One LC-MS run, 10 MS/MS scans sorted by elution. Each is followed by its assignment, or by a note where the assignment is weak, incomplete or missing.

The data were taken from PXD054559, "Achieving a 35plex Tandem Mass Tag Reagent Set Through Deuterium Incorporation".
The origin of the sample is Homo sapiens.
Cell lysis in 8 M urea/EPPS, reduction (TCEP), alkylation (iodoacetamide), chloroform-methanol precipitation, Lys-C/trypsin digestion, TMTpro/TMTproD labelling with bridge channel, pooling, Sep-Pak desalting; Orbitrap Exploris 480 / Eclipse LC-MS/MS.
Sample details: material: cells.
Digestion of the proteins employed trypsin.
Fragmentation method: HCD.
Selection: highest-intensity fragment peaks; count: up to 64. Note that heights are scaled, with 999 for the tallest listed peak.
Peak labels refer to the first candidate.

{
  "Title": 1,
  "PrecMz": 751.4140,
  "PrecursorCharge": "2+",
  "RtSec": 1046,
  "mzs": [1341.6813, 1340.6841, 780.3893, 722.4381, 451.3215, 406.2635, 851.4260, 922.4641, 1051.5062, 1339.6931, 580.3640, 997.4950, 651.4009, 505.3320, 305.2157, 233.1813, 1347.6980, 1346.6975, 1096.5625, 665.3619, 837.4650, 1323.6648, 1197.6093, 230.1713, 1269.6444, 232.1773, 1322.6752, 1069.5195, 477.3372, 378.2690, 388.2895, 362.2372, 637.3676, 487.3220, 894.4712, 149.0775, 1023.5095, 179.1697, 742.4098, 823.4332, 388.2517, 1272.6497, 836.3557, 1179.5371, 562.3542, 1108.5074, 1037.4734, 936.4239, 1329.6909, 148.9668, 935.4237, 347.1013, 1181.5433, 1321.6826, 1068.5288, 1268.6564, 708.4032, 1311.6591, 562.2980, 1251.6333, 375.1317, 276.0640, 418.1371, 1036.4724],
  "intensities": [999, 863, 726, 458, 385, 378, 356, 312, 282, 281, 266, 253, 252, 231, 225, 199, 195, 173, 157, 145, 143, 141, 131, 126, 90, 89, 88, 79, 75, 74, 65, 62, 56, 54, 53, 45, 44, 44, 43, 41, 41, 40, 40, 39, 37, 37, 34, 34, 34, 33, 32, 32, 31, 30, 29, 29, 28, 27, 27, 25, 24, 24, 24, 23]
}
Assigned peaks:
451.3215,y1
580.3640,y2
651.4009,y3
722.4381,y4
837.4650,y5
997.4950,y6
1096.5625,y7
406.2635,b1
505.3320,b2
665.3619,b3
780.3893,b4
851.4260,b5
922.4641,b6
1051.5062,b7
562.3542,y2-H2O
487.3220,b2-H2O
378.2690,a1
477.3372,a2
637.3676,a3
823.4332,a5
894.4712,a6
1023.5095,a7
742.4098,parent-H2O++
276.0640,internal C[Carbamidomethyl]D
347.1013,internal C[Carbamidomethyl]DA
375.1317,internal VC[Carbamidomethyl]D
418.1371,internal C[Carbamidomethyl]DAA
305.2157,whole tag
Proposed peptide: [TMTpro]-TVC[Carbamidomethyl]DAAEK[TMTpro]
Confidence: very strong

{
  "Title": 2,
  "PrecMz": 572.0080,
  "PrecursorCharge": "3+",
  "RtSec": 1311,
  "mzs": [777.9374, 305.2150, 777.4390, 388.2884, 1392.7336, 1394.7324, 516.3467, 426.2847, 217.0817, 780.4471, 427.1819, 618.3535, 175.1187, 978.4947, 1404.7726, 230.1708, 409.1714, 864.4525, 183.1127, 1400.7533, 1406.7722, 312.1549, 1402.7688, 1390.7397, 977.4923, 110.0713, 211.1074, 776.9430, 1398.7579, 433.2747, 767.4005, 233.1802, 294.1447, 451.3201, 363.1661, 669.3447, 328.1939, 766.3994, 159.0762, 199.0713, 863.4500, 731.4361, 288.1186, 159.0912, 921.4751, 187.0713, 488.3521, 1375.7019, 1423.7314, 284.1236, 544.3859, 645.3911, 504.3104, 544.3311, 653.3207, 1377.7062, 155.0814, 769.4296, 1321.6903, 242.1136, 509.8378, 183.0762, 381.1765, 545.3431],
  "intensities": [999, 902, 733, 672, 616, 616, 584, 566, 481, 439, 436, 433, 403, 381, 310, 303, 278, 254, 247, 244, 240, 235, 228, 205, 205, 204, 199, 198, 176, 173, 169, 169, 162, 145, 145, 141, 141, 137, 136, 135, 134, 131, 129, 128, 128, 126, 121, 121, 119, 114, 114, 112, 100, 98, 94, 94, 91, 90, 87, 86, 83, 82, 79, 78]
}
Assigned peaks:
175.1187,y1
669.3447,y5
766.3994,y6
863.4500,y7
977.4923,y9
426.2847,b3++
159.0912,immonium W
305.2150,whole tag
Proposed peptide: [TMTpro]-K[TMTpro]GGPPPPNWR
Confidence: strong

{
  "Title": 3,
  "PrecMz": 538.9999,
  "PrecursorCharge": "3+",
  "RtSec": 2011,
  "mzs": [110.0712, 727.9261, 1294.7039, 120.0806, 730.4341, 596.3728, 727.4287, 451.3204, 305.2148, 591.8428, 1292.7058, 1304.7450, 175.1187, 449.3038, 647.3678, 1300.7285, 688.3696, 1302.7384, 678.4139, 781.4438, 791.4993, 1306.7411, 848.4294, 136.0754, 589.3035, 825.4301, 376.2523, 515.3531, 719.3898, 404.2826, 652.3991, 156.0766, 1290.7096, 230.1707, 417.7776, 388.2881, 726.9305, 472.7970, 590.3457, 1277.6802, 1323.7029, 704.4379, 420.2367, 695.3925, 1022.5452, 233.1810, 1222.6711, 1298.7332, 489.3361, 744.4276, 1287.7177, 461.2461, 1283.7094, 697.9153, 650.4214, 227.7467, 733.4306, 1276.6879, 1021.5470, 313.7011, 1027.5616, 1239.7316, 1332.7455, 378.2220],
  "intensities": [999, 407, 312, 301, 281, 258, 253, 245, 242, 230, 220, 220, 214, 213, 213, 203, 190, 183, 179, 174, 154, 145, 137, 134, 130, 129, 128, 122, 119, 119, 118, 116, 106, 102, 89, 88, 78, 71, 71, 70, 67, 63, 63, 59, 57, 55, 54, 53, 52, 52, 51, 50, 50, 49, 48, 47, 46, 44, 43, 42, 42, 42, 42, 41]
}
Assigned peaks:
451.3204,y1
417.7776,y4++
1239.7316,y7
376.2523,b1
652.3991,b3
781.4438,b4
704.4379,y3-NH3
136.0754,immonium Y
305.2148,whole tag
Proposed peptide: [TMTpro]-AYIEINRK[TMTpro]
Confidence: strong

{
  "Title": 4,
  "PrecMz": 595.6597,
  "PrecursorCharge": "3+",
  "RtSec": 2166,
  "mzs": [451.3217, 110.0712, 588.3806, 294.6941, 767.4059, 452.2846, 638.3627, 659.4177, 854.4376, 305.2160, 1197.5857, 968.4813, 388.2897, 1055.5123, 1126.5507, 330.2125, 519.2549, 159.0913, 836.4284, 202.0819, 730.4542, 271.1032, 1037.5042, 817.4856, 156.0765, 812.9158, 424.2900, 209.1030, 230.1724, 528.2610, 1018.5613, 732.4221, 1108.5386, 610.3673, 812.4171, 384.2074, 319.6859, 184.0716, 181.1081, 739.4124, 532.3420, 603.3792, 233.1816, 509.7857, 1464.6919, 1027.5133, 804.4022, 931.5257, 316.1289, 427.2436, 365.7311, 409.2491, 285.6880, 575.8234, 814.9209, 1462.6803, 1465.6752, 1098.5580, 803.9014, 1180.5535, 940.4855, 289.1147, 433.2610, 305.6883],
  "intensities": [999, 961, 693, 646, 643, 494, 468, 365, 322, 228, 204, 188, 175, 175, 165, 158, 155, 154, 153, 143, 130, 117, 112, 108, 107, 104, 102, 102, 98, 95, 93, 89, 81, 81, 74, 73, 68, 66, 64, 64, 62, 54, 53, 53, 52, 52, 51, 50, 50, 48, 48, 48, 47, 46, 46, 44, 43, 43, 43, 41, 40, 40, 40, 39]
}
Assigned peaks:
451.3217,y1
588.3806,y2
294.6941,y2++
659.4177,y3
330.2125,y3++
730.4542,y4
365.7311,y4++
817.4856,y5
409.2491,y5++
931.5257,y6
1018.5613,y7
509.7857,y7++
452.2846,b1
638.3627,b2
767.4059,b3
854.4376,b4
968.4813,b5
1055.5123,b6
1126.5507,b7
1197.5857,b8
836.4284,b4-H2O
1037.5042,b6-H2O
1108.5386,b7-H2O
1180.5535,b8-NH3
424.2900,a1
610.3673,a2
739.4124,a3
940.4855,a5
1027.5133,a6
1098.5580,a7
181.1081,internal AH-CO
184.0716,internal SN-H2O
202.0819,internal SN
209.1030,internal AH
271.1032,internal SNS-H2O
289.1147,internal SNS
316.1289,internal WE
110.0712,immonium H
159.0913,immonium W
305.2160,whole tag
Proposed peptide: [TMTpro]-FWESNSAAHK[TMTpro]
Confidence: very strong

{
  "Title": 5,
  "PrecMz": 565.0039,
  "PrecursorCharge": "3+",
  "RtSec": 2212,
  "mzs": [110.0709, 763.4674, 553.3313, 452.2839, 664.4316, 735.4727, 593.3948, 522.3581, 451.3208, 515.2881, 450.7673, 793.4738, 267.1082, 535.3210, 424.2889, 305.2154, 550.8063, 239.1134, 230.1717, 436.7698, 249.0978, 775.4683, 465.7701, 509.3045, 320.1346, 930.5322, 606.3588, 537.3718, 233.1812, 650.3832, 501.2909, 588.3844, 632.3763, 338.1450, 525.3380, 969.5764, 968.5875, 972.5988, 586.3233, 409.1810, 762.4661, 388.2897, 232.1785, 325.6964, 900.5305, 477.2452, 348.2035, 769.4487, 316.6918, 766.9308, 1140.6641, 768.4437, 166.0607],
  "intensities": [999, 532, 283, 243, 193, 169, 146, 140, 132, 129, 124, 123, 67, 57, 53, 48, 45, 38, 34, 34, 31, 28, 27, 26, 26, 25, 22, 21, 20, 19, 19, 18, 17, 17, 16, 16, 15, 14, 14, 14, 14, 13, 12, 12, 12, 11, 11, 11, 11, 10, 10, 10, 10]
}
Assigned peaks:
451.3208,y1
522.3581,y2
593.3948,y3
664.4316,y4
793.4738,y5
930.5322,y6
465.7701,y6++
1140.6641,y8
452.2839,b1
553.3313,b2
650.3832,b3
763.4674,b4
900.5305,b5
450.7673,b5++
515.2881,b6++
550.8063,b7++
586.3233,b8++
775.4683,y5-H2O
535.3210,b2-H2O
632.3763,b3-H2O
424.2889,a1
525.3380,a2
735.4727,a4
239.1134,internal HE-CO
249.0978,internal HE-H2O
267.1082,internal HE
320.1346,internal HEA-H2O
338.1450,internal HEA
348.2035,internal PLH
409.1810,internal HEAA
477.2452,internal PLHE
110.0709,immonium H
305.2154,whole tag
Proposed peptide: [TMTpro]-FTPLHEAAAK[TMTpro]
Confidence: very strong

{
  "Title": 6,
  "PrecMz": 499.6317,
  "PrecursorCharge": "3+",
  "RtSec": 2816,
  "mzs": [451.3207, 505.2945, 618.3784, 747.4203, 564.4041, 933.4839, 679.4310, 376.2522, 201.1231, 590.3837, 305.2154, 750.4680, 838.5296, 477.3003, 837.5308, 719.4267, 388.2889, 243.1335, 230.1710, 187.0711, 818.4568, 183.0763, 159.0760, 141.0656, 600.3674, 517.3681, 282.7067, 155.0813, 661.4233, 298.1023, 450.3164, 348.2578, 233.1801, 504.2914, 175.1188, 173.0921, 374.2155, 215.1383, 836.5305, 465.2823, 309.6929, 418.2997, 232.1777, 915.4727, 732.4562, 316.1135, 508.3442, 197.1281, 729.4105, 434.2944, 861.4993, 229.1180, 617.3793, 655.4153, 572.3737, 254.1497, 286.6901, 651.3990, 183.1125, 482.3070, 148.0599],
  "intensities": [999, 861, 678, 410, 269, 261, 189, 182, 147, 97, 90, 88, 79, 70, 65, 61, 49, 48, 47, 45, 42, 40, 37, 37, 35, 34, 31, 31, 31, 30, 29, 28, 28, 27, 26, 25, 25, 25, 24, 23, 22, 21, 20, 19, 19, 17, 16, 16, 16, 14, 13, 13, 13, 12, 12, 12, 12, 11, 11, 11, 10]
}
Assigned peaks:
451.3207,y1
564.4041,y2
282.7067,y2++
679.4310,y3
750.4680,y4
376.2522,b1
505.2945,b2
618.3784,b3
747.4203,b4
818.4568,b5
933.4839,b6
434.2944,y1-NH3
661.4233,y3-H2O
732.4562,y4-H2O
861.4993,y5-H2O
600.3674,b3-H2O
729.4105,b4-H2O
915.4727,b6-H2O
348.2578,a1
477.3003,a2
590.3837,a3
719.4267,a4
159.0760,internal AD-CO
187.0711,internal AD
201.1231,internal DL-CO
215.1383,internal EL-CO
229.1180,internal DL
243.1335,internal EL
298.1023,internal EAD-H2O
316.1135,internal EAD
305.2154,whole tag
Proposed peptide: [TMTpro]-AELEADLK[TMTpro]
Confidence: very strong

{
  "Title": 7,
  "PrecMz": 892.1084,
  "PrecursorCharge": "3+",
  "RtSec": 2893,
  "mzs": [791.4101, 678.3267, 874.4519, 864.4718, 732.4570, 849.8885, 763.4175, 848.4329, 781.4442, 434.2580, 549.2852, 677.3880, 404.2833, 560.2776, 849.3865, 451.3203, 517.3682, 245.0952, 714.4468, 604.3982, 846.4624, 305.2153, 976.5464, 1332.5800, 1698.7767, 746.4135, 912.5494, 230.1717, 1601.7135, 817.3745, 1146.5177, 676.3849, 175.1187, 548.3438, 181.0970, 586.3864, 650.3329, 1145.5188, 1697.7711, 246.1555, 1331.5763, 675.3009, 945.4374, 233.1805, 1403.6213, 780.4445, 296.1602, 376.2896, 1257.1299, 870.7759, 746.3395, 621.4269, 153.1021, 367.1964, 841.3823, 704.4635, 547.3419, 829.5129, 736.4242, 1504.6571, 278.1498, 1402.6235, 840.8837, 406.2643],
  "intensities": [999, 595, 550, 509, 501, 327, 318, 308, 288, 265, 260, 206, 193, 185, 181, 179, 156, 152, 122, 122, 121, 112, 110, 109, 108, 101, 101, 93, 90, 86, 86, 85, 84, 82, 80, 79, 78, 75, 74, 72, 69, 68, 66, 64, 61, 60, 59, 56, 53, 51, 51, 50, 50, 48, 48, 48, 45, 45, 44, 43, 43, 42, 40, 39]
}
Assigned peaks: no assignments
Proposed peptide: unknown

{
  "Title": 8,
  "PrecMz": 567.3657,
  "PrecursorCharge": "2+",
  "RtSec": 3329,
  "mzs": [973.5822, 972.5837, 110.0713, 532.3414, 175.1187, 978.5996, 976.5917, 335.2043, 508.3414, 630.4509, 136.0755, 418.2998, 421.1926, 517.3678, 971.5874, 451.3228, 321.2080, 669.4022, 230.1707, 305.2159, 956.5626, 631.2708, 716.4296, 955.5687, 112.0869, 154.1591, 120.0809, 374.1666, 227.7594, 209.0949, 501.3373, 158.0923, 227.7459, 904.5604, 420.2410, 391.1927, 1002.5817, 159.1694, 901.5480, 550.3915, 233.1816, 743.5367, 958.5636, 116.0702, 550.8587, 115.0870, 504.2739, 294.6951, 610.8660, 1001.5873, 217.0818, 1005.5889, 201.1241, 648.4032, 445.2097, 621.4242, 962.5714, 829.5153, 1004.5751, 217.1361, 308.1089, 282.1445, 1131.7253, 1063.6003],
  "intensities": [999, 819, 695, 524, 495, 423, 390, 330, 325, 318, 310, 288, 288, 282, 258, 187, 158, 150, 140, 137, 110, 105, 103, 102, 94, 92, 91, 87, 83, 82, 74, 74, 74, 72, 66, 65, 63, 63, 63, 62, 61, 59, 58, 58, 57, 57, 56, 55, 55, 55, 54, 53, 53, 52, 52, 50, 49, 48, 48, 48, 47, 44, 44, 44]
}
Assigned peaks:
175.1187,y1
391.1927,y3
504.2739,y4
716.4296,y6
418.2998,b1
517.3678,b2
630.4509,b3
743.5367,b4
158.0923,y1-NH3
374.1666,y3-NH3
112.0869,immonium R-NH3
305.2159,whole tag
Proposed peptide: [TMTpro]-LVLLSER
Confidence: weak

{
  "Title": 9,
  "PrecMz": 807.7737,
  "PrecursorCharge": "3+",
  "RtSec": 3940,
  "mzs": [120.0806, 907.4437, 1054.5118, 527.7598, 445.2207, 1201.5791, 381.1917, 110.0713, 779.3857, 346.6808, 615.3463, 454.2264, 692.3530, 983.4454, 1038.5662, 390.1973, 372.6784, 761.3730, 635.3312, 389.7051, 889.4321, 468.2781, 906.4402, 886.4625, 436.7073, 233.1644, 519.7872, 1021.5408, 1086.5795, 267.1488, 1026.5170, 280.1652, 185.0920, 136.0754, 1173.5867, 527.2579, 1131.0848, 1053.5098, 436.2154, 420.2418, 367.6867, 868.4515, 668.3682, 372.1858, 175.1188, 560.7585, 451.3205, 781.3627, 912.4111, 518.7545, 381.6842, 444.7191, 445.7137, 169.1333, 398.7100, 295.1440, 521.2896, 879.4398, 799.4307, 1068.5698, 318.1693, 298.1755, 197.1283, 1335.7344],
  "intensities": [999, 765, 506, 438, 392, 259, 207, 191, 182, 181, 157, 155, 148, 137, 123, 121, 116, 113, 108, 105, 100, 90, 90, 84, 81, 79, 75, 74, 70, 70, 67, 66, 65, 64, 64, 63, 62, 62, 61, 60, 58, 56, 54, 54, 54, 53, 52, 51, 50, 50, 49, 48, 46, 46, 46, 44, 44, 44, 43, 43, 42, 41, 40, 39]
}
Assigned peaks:
175.1188,y1
1038.5662,y9
519.7872,y9++
1335.7344,y12
668.3682,y12++
468.2781,b1
615.3463,b2
799.4307,b4
886.4625,b5
1086.5795,b7
1021.5408,y9-NH3
868.4515,b5-H2O
1068.5698,b7-H2O
280.1652,internal LSP-H2O
298.1755,internal LSP
120.0806,immonium F
136.0754,immonium Y
Proposed peptide: [TMTpro]-YFPSSLSPVTPSESLPRPR
Confidence: strong

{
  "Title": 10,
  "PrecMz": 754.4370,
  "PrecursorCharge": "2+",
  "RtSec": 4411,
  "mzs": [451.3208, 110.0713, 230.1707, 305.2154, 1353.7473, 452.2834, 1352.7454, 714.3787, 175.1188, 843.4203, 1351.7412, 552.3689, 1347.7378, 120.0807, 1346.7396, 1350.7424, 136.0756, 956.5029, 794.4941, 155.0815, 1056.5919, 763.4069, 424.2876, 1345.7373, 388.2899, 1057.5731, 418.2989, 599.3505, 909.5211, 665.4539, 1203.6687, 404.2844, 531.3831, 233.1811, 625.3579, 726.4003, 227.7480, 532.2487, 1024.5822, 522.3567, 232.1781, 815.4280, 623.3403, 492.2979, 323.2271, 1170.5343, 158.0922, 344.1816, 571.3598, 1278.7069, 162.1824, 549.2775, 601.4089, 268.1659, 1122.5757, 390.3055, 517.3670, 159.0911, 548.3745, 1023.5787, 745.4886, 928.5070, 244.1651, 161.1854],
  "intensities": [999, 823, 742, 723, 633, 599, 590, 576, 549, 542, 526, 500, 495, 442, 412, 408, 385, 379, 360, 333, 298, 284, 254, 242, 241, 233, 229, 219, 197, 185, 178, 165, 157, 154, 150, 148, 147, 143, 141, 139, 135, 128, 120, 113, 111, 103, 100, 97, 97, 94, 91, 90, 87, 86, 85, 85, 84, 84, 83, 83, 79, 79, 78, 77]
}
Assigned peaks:
451.3208,y1
552.3689,y2
665.4539,y3
794.4941,y4
909.5211,y5
1056.5919,y6
452.2834,b1
599.3505,b2
714.3787,b3
843.4203,b4
956.5029,b5
424.2876,a1
571.3598,a2
815.4280,a4
928.5070,a5
344.1816,internal ELT
120.0807,immonium F
305.2154,whole tag
Proposed peptide: [TMTpro]-FFDELTK[TMTpro]
Confidence: very strong